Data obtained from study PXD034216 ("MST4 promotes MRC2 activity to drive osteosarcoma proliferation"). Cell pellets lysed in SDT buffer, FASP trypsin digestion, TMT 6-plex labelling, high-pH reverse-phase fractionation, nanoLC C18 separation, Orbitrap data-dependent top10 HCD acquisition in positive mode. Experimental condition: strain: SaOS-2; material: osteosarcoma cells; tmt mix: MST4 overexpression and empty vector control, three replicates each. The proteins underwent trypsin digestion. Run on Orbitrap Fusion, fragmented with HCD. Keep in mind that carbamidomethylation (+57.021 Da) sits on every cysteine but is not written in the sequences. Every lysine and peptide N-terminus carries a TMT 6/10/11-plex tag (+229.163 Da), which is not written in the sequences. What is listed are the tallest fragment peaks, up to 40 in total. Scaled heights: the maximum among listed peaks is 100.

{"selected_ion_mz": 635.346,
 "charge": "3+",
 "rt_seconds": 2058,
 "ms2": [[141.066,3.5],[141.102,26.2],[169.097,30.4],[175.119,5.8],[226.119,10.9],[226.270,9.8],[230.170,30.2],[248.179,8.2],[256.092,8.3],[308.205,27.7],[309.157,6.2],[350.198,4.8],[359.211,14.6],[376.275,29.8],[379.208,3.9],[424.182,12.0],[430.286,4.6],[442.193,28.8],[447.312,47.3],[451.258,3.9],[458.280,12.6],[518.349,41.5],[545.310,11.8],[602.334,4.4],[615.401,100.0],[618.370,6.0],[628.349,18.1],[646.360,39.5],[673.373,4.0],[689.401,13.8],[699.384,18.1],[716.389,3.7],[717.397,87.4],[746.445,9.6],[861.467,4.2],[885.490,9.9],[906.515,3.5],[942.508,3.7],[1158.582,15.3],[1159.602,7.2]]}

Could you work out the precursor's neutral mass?
By the relation M = (m/z − 1.00728) × 3, M is 1903.016 Da.

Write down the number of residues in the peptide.
It has 15 residues.

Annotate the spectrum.
y1+ 376.275, y2+ 447.312, y3+ 518.349, y4+ 615.401, y4++ 308.205, y5+ 746.445, y6+ 861.467, b1+ 359.211, b2+ 458.280, b3+ 545.310, b4+ 646.360, b5+ 717.397, b7+ 885.490, b8+ 942.508, b10+ 1158.582, b4-H2O+ 628.349, b5-H2O+ 699.384, a2+ 430.286, a5+ 689.401, int. AP-CO 141.102, int. AP 169.097, int. PAG 226.119, int. PAGTD 442.193, whole tag 230.170

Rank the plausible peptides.
EVSTAPAGTDMPAAK - 99%